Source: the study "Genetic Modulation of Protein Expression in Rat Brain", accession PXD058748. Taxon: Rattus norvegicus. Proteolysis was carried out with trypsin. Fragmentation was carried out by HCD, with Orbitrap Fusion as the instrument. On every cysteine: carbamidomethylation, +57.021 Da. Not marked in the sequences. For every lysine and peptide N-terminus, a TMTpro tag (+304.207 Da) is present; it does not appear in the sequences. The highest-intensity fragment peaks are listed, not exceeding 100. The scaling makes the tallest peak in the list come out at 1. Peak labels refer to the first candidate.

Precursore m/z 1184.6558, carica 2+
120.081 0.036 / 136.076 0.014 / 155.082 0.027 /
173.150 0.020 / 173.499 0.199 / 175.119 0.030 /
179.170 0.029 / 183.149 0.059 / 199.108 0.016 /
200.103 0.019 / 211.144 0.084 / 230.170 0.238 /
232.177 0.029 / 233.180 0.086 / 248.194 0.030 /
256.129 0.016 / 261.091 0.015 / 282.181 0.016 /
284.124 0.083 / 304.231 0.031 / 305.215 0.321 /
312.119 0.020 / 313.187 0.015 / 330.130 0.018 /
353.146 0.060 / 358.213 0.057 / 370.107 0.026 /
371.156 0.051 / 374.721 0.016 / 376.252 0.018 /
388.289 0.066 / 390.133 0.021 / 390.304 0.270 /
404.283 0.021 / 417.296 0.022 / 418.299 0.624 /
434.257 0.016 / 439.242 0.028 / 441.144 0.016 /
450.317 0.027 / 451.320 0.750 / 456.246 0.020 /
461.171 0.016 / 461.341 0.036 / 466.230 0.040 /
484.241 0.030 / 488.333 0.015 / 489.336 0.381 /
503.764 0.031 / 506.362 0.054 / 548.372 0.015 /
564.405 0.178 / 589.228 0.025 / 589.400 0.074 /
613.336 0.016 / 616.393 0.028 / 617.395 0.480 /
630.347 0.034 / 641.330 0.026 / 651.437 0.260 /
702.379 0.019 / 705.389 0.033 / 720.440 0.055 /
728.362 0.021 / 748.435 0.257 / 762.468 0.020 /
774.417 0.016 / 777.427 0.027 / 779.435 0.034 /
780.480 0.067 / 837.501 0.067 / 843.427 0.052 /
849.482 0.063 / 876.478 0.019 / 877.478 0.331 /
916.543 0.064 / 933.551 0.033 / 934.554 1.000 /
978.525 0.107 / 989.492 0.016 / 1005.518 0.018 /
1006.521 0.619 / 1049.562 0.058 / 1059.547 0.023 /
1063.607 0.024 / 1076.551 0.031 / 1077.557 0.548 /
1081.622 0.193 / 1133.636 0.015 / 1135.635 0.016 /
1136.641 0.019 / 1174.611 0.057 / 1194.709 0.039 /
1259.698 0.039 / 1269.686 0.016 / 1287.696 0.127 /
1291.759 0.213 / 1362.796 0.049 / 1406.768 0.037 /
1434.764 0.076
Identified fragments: 451.320 is y1+ | 564.405 is y2+ | 651.437 is y3+ | 780.480 is y4+ | 837.501 is y5+ | 934.554 is y6+ | 1081.622 is y7+ | 1194.709 is y8+ | 1291.759 is y9+ | 1362.796 is y10+ | 418.299 is b1+ | 489.336 is b2+ | 617.395 is b3+ | 748.435 is b4+ | 877.478 is b5+ | 1006.521 is b6+ | 1077.557 is b7+ | 1174.611 is b8+ | 1287.696 is b9+ | 1434.764 is b10+ | 762.468 is y4-H2O+ | 916.543 is y6-H2O+ | 1063.607 is y7-H2O+ | 989.492 is b6-NH3+ | 1059.547 is b7-H2O+ | 1269.686 is b9-H2O+ | 390.304 is a1+ | 461.341 is a2+ | 589.400 is a3+ | 720.440 is a4+ | 849.482 is a5+ | 978.525 is a6+ | 1049.562 is a7+ | 1259.698 is a9+ | 1406.768 is a10+ | 155.082 is internal-PG | 183.149 is internal-PL-CO | 200.103 is internal-AQ | 211.144 is internal-PL | 261.091 is internal-ME | 282.181 is internal-APL | 284.124 is internal-PGE | 312.119 is internal-EEA-H2O | 330.130 is internal-EEA | 358.213 is internal-PLF | 371.156 is internal-PGES | 390.133 is internal-MEE | 461.171 is internal-MEEA | 484.241 is internal-PGESI | 641.330 is internal-PLFPGE | 120.081 is Imm-F | 305.215 is cleaved tag
Top hit: LAQMEEAPLFPGESIK (0.99)
Mods: only the fixed ones; Share of listed intensity explained: 83%; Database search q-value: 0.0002; Precursor neutral mass: 2367.297 Da; Stretches of unproven order: none